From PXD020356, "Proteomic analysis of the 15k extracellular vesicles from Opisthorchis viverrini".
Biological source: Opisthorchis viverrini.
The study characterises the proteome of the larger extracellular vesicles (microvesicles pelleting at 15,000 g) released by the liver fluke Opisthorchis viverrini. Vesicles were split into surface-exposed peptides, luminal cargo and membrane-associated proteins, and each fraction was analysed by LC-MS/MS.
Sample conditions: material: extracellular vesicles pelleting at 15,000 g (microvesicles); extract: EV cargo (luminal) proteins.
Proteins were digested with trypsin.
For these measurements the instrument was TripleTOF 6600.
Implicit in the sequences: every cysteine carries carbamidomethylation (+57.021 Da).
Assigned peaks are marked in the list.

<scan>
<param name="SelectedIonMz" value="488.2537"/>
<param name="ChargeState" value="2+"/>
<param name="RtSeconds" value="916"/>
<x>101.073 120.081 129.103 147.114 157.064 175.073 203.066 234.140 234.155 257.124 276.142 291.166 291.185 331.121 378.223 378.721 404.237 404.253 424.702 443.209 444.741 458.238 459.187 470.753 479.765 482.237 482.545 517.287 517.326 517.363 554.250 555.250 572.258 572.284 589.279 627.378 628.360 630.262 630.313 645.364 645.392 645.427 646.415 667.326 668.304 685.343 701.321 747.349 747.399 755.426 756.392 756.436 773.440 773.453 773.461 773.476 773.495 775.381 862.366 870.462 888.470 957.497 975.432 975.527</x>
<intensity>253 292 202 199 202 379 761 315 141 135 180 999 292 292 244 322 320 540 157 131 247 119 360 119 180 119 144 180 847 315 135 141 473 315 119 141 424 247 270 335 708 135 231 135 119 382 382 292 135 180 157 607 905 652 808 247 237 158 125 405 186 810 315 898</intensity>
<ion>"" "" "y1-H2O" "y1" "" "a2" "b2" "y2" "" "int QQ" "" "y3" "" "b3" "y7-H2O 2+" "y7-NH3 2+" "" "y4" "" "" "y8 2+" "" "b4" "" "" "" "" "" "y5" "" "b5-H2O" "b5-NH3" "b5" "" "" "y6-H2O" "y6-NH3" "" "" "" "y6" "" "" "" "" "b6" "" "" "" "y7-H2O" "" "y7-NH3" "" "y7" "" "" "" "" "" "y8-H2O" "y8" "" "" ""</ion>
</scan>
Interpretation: SDQQLLGSK
Estimated confidence: 0.90
Lower-ranked matches: nothing close
Theoretical neutral mass: 974.5033 Da
Precursor mass error: -10.7 ppm
Backbone bonds with an ion: 8 of 8
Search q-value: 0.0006
Residues whose order the peaks leave open: none